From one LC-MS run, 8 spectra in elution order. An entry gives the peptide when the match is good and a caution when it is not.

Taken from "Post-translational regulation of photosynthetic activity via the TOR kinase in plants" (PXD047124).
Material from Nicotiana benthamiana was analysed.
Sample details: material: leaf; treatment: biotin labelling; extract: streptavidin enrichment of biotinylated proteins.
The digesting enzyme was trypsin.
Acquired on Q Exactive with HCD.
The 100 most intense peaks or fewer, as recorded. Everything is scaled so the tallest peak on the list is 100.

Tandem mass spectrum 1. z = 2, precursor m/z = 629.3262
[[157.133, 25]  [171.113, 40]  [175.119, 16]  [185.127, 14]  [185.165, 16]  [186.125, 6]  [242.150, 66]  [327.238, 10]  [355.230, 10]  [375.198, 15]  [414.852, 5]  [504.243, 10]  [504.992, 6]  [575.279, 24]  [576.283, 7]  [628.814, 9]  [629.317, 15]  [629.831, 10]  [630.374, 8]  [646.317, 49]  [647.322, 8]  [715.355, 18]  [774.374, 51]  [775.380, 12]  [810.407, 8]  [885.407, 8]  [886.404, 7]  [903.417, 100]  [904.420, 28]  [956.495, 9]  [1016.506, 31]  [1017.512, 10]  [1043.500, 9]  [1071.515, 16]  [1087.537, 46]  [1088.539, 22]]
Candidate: AVAIEQAAEAER (confidence 99%)
Formula: C52H88N16O20
Calculated mass: 1256.6361 Da
Precursor error: +1.4 ppm
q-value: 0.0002
Fragment matches: y1+ (175.119), y3+ (375.198), y4+ (504.243), y5+ (575.279), y6+ (646.317), y7+ (774.374), y8+ (903.417), y9+ (1016.506), y10+ (1087.537), b2+ (171.113), b3+ (242.150), b4+ (355.230), y8-H2O+ (885.407), a4+ (327.238), int AI-CO (157.133), int AI (185.127), y5+ isotope (576.283), y6+ isotope (647.322), y7+ isotope (775.380), y8-H2O+ isotope (886.404), y8+ isotope (904.420), y9+ isotope (1017.512), y10+ isotope (1088.539)

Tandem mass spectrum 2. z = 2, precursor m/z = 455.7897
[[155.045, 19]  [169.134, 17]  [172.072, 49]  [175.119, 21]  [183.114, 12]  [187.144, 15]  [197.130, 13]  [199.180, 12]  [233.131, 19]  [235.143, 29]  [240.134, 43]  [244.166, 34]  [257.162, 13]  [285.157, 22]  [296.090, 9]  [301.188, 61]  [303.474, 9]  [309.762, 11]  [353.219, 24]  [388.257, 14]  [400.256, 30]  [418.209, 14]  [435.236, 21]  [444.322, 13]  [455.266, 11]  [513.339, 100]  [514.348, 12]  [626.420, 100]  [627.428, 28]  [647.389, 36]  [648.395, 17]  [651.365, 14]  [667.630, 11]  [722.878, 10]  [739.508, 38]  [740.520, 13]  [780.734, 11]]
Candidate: GNLLPVAVK (confidence 90%)
Formula: C42H75N11O11
Calculated mass: 909.5648 Da
Precursor error: +0.1 ppm
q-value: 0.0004
Fragment matches: y5+ (513.339), y6+ (626.420), y7+ (739.508), b2+ (172.072), b3+ (285.157), b2-NH3+ (155.045), b7-H2O+ (647.389), a3+ (257.162), int PV-CO (169.134), int PV (197.130), y6+ isotope (627.428), b7-H2O+ isotope (648.395)

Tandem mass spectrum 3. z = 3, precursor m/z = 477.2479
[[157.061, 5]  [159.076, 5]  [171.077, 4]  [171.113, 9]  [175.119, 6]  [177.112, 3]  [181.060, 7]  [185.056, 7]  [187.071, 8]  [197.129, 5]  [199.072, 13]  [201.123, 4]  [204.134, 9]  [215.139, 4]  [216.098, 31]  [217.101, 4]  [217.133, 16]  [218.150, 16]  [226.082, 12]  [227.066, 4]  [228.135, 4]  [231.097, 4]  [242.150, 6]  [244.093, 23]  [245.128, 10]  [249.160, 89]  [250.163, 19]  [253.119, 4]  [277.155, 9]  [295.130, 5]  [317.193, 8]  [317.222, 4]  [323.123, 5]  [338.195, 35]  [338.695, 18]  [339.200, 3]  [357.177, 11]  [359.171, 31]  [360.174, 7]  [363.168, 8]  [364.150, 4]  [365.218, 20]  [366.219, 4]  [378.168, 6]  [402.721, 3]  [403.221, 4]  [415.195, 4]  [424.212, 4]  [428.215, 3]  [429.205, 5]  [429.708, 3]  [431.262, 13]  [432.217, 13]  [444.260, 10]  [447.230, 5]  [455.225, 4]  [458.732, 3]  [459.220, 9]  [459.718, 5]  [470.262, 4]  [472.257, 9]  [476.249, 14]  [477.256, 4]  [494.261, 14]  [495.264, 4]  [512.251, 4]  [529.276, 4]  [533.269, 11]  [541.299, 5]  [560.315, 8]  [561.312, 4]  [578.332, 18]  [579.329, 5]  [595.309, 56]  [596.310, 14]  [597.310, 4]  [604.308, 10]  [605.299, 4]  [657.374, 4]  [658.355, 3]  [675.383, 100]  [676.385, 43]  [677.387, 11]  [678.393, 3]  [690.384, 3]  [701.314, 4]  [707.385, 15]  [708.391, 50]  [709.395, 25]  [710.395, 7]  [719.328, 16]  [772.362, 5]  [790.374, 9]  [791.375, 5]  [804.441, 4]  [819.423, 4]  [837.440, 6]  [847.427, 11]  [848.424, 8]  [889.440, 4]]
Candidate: ADIGIAVADATDAAR (confidence 90%)
Formula: C59H100N18O23
Calculated mass: 1428.7209 Da
Precursor error: +0.7 ppm
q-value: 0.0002
Fragment matches: y1+ (175.119), y3+ (317.193), y4+ (432.217), y5+ (533.269), y6+ (604.308), y7+ (719.328), y8+ (790.374), y9+ (889.440), b2+ (187.071), b4+ (357.177), b5+ (470.262), b6+ (541.299), y4-NH3+ (415.195), y7-H2O+ (701.314), y8-H2O+ (772.362), a2+ (159.076), y8+ isotope (791.375)

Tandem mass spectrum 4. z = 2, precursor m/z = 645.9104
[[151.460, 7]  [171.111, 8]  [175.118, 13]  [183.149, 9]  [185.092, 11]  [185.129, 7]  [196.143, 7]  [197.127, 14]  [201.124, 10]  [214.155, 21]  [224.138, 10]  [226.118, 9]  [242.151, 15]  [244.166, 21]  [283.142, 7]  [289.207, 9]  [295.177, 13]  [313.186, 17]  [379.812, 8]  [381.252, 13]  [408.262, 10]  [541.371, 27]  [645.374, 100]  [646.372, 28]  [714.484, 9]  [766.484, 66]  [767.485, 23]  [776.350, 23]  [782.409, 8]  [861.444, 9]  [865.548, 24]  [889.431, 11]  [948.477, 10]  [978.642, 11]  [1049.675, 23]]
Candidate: QLAIVPQPILAK (confidence 90%)
Formula: C61H107N15O15
Calculated mass: 1289.8071 Da
Precursor error: -0.7 ppm
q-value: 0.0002
Fragment matches: y5+ (541.371), y7+ (766.484), y8+ (865.548), y9+ (978.642), y10+ (1049.675), b2+ (242.151), b3+ (313.186), y2-NH3+ (201.124), b2-H2O+ (224.138), b3-H2O+ (295.177), b4-H2O+ (408.262), a2+ (214.155), int LA (185.129), int VP (197.127), int PQ (226.118), int AIVP (381.252), y7+ isotope (767.485)

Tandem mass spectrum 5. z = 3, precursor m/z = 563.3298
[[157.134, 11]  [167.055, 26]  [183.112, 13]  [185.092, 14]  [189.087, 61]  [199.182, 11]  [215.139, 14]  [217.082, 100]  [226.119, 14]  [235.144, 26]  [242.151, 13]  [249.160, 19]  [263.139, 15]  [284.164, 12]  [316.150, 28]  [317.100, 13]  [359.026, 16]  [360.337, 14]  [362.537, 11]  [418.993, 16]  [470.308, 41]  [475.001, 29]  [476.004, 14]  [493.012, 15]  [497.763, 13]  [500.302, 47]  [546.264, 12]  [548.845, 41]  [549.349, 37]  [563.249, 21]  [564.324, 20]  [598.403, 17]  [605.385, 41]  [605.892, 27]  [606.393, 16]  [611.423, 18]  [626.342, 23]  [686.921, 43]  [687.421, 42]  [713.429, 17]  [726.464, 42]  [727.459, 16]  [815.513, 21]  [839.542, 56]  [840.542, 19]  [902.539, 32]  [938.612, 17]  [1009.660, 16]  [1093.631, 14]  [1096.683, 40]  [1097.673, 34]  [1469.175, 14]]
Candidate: SEVYLSAVLQKPVRV (confidence 99%)
Formula: C77H130N20O22
Calculated mass: 1686.9669 Da
Precursor error: +0.4 ppm
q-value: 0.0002
Fragment matches: y4+ (470.308), y5+ (598.403), y6+ (726.464), y7+ (839.542), y8+ (938.612), y10+ (1096.683), y10++ (548.845), y11++ (605.385), y12++ (686.921), b2+ (217.082), b3+ (316.150), a2+ (189.087), int VY-CO (235.144), int LQ (242.151), int VY (263.139), y10++ isotope (549.349), y12++ isotope (687.421), y7+ isotope (840.542)

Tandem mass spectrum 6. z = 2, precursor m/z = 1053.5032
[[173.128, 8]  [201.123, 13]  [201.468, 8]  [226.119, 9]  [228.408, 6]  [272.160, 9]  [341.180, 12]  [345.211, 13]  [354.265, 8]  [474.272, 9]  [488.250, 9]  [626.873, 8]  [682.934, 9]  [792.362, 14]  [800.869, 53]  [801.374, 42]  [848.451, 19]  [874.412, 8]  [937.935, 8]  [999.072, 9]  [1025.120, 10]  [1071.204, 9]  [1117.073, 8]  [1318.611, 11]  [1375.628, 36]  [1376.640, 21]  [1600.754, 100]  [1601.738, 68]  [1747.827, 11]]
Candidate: SLASFPQGC(cam)FYSTSVGELR (confidence 90%)
Formula: C93H140N24O30S
Calculated mass: 2104.9888 Da
Precursor error: +1.5 ppm
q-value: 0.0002
Fragment matches: y4+ (474.272), y8+ (848.451), y11+ (1318.611), y12+ (1375.628), y14+ (1600.754), y14++ (800.869), y15+ (1747.827), y15++ (874.412), b2+ (201.123), b3+ (272.160), y14-NH3++ (792.362), b4-H2O+ (341.180), b5-H2O+ (488.250), a2+ (173.128), int PQ (226.119), y14++ isotope (801.374), y12+ isotope (1376.640)

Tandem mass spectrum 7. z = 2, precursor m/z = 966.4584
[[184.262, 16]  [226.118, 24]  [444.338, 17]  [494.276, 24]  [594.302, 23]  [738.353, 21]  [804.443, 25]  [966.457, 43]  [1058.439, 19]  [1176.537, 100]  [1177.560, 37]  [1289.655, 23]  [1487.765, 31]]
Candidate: GLC(cam)GGPTLPDC(cam)PLFWNK (confidence 90%)
Formula: C87H130N22O24S2
Calculated mass: 1930.9070 Da
Precursor error: -2.4 ppm
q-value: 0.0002
Fragment matches: y4+ (594.302), y6+ (804.443), y9+ (1176.537), y10+ (1289.655), y12+ (1487.765), b8-H2O+ (738.353)

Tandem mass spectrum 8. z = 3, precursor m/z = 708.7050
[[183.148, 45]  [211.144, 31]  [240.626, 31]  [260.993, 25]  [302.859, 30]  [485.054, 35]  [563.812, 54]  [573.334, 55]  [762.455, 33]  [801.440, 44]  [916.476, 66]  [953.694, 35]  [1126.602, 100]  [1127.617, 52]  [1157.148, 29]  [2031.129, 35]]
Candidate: EINM(ox)PNGLLPLDDILEVGR (confidence 60%)
Fragment matches: y5+ (573.334), y7+ (801.440), y8+ (916.476), y10+ (1126.602), y10++ (563.812), int LP-CO (183.148), int LP (211.144)